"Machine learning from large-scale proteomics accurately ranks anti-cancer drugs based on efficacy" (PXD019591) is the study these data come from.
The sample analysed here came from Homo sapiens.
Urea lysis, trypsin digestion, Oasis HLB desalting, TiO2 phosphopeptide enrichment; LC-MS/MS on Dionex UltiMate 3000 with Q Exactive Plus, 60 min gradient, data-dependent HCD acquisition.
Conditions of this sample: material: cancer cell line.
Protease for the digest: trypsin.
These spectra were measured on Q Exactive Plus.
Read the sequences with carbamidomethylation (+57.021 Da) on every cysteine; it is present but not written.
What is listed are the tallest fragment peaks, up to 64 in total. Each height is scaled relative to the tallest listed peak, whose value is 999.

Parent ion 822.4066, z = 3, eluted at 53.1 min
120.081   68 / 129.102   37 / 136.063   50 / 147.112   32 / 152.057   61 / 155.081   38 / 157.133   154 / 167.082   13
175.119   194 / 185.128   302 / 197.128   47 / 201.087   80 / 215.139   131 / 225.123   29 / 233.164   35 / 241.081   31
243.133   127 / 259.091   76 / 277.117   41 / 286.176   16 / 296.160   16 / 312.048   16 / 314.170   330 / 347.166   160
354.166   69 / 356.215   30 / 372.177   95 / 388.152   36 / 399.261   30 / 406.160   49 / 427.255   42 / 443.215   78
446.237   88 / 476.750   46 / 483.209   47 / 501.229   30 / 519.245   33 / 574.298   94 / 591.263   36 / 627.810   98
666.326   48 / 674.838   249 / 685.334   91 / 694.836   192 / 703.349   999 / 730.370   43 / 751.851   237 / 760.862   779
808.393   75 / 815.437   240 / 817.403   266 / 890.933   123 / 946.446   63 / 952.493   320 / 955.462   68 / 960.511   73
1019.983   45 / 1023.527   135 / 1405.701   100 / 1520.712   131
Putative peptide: none found
Neutral mass: 2464.198 Da